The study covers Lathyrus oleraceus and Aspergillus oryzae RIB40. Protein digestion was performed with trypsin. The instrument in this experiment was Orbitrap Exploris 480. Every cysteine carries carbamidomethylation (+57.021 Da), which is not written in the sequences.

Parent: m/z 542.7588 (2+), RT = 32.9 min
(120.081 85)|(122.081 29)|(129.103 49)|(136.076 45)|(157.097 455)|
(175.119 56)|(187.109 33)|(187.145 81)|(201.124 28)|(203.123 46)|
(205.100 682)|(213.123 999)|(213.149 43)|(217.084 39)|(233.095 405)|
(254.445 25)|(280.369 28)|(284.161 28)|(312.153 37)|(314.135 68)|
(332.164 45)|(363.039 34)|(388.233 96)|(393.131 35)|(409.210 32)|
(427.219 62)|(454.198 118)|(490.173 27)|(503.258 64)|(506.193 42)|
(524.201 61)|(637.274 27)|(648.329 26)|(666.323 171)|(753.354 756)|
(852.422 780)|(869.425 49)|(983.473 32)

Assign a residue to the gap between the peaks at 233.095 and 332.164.
Gap 99.069: valine (V), residue mass 99.068.

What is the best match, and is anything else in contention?
TMVSYDNVR (99%)

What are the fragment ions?
y7	852.422
y6	753.354
a2	205.100
b2	233.095
y5	666.323
y3	388.233
y4	503.258
y1	175.119
b3	332.164
Y immonium	136.076
int VS	187.109

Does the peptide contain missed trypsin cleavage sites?
No missed sites.

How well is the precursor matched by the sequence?
Calc. m/z 542.7582, error +1.1 ppm.

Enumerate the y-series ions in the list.
y1, y3, y4, y5, y6 and y7.

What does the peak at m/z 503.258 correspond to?
Identity of m/z 503.258: y4 - the last 4 residues (DNVR), charge 1+.